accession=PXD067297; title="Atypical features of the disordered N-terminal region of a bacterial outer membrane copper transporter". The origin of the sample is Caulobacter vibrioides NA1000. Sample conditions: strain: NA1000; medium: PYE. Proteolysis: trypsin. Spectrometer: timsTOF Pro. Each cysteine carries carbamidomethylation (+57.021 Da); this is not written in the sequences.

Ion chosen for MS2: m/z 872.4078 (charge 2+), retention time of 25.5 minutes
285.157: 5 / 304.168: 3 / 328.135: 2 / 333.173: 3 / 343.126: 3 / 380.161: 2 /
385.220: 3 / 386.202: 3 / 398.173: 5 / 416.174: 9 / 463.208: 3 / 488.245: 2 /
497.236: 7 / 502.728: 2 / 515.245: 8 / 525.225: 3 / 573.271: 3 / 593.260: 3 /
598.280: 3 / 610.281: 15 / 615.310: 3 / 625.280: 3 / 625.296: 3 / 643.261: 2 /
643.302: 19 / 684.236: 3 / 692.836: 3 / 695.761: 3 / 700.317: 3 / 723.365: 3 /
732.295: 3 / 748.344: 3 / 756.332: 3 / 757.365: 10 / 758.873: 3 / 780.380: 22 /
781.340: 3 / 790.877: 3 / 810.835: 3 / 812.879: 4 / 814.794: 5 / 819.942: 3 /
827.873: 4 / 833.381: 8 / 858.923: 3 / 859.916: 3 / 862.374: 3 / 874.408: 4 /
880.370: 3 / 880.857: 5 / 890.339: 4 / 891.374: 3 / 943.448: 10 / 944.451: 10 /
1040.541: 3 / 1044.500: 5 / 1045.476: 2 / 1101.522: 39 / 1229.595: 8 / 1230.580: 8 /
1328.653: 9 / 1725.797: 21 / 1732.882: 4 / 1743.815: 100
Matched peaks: 333.173 (y3 +GEK), 610.281 (y5 +NY), 723.365 (y6 +L), 780.380 (y7 +G), 943.448 (y8 +Y), 1044.500 (y9 +T), 1101.522 (y10 +G), 1229.595 (y11 +Q), 1328.653 (y12 +V), 757.365 (y15(2+) +GGA), 416.174 (b5), 515.245 (b6 +V), 643.302 (b7 +Q), 700.317 (b8 +G), 593.260 (y5-NH3), 812.879 (y16-H2O(2+)), 398.173 (b5-H2O), 497.236 (b6-H2O), 625.296 (b7-H2O), 1230.580 (b13-H2O), 615.310 (a7), 1743.815 (precursor), 285.157 (int VQG), 386.202 (int VQGT), 944.451 (y8 isotope)
Proposed peptide: TEGGAVQGTYGLNYGEK [firm]
Modifications: none
Precursor error: -5.8 ppm
Bond coverage: 10 of 16